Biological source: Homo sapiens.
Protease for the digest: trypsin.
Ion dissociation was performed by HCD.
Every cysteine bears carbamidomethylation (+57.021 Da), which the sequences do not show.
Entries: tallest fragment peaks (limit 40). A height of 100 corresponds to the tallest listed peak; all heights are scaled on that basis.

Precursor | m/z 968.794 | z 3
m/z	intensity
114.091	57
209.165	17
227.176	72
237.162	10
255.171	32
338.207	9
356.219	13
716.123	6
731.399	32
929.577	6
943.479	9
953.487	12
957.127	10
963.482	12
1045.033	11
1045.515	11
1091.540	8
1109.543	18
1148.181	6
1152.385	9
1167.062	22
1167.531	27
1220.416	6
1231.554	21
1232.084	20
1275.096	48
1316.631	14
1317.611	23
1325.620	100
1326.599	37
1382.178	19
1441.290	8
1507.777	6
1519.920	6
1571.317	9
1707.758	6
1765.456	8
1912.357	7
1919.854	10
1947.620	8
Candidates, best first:
  [+42.0106]-VLTSEDEYNLLSDRHFPDPLASSEK - 90%
Formula: C127H194N32O46; Explained intensity: 65%; Order not fixed by the main ion series: N9-F16, P17-D18, P19-K25
Labelled peaks: a1 114.091 | a2 227.176 | b2-H2O 237.162 | b2 255.171 | b3-H2O 338.207 | b3 356.219 | y7 731.399 | y9 943.479 | y17²⁺ 963.482 | y18²⁺ 1045.033 | y19²⁺ 1109.543 | y20²⁺ 1167.062 | y21²⁺ 1231.554 | y22²⁺ 1275.096 | y23-H2O²⁺ 1316.631 | y23²⁺ 1325.620 | y24²⁺ 1382.178